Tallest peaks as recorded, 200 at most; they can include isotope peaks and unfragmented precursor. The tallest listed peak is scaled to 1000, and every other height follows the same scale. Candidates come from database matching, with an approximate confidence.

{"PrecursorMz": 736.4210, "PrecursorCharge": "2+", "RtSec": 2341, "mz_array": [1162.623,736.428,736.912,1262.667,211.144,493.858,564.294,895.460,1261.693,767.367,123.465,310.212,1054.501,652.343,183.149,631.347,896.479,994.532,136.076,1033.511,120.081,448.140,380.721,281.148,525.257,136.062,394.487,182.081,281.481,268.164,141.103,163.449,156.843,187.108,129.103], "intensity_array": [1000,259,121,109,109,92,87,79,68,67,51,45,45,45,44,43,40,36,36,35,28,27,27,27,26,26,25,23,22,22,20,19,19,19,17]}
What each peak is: y1 = 182.081, y5 = 652.343, y6 = 767.367, y7 = 895.460, y8 = 994.532, y10 = 1162.623, y11 = 1261.693, y11++ = 631.347, b2 = 211.144, b3 = 310.212, a2 = 183.149, internal VPA = 268.164, Y immonium = 136.076
ID: LPVPAVKDTVNRY 99%
Chemical formula: C67H110N18O19
Calculated monoisotopic mass: 1470.8195 Da
Precursor error: +5.4 ppm
Explained intensity: 59%
Bonds covered: 7 of 12
From protein: Carnitine O-palmitoyltransferase 1, liver isoform (CPT1A, P50416)
Measured neutral mass: 1470.827 Da
Residues whose order the peaks leave open: L1-P2, P4-A5, T9-R12

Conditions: Sample species: Homo sapiens. Recorded for this sample: strain: C1R.B*35:01; material: B-lymphoblastoid cells; genotype: transfected with HLA-B*35:01; treatment: uninfected; extract: HLA class I peptides immunopurified with W6/32 antibody; fraction: pool 6. No enzymatic digestion preceded the measurement of these peptides. The experiment used Q Exactive as its mass spectrometer.